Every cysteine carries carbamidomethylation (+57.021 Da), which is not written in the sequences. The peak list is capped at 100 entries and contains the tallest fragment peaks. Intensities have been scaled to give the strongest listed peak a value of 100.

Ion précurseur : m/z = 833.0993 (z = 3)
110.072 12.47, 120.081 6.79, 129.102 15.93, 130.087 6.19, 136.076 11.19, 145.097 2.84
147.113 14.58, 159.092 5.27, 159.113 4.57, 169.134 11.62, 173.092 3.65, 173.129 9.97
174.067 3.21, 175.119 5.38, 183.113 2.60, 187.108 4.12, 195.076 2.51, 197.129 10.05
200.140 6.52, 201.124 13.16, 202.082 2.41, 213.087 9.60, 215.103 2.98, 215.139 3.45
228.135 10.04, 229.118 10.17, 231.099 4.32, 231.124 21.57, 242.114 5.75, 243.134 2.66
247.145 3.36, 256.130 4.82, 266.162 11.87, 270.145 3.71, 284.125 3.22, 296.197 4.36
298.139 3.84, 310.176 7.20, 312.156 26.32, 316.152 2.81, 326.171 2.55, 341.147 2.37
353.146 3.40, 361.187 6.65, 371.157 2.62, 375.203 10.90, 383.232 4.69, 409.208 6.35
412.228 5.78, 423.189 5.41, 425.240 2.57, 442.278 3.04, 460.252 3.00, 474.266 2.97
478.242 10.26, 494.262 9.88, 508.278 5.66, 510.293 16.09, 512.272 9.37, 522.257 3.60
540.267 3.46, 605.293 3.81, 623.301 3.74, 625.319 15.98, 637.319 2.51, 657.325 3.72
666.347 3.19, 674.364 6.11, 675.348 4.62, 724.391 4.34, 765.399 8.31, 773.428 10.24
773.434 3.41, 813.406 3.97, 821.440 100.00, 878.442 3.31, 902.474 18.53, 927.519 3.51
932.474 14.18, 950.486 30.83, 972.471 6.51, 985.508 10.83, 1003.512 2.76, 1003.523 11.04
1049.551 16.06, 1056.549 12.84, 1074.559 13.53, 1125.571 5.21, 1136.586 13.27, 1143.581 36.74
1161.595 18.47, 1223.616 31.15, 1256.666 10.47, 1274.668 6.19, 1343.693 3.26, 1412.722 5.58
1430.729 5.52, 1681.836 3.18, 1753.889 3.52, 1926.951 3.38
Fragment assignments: y1 +K = 147.113 | y2 +Y = 310.176 | y4 +VT = 510.293 | y5 +D = 625.319 | y6 +V = 724.391 | y7 +P = 821.440 | y8 +E = 950.486 | y9 +V = 1049.551 | y10 +S = 1136.586 | y11 +S = 1223.616 | b2 +KH = 266.162 | b4 +PD = 478.242 | b6 +PV = 674.364 | b7 +V = 773.428 | b8 +E = 902.474 | b9 +T = 1003.523 | b10 +A = 1074.559 | b11 +S = 1161.595 | b12 +L = 1274.668 | y1-18 = 129.102 | y1-17 = 130.087 | y8-18 = 932.474 | b9-18 = 985.508 | b10-18 = 1056.549 | b11-18 = 1143.581 | b12-18 = 1256.666 | b13-18 = 1343.693 | b14-18 = 1430.729 | b15-18(2+) = 765.399 | internal TA-28 = 145.097 | internal SV-28 = 159.113 | internal PV-28 = 169.134 | internal TA = 173.092 | internal SL-28 = 173.129 | internal SL-18 = 183.113 | internal SV = 187.108 | internal PV = 197.129 | internal SL = 201.124 | internal PD = 213.087 | internal VD = 215.103 | internal VE = 229.118 | internal ET = 231.099 | internal PVV = 296.197 | internal SVE-18 = 298.139 | internal DPV = 312.156 | internal SVE = 316.152 | internal VEP = 326.171 | internal PDPV = 409.208 | internal PVVE = 425.240 | internal PDPVV = 508.278 | internal PVDVT = 512.272 | internal PDPVVE = 637.319 | Imm-H = 110.072 | Imm-Y = 136.076
Possible identities:
1. KHPDPVVETASLSSVEPVDVTYK | 0.99
Modified residues: none; Calculated mass: 2496.2748 Da; Cleavages seen: 18 of 22; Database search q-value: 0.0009; Observed mass: 2496.276 Da; Residues the ladder does not order: K1-H2, P3-D4, P5-V6, V20-T21

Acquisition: Species in the dataset: Spodoptera frugiperda and Trichoplusia ni. Proteogenomic resource study building genome assemblies and gene predictions for the insect cell lines Sf21 (Spodoptera frugiperda) and High Five (Trichoplusia ni). Deep proteomes of each cell line were acquired to validate predicted genes; there is no experimental treatment. Proteolytic enzyme: trypsin. Peaks come from MaxQuant's processed lists, in which most multiply charged fragments are given as 1+.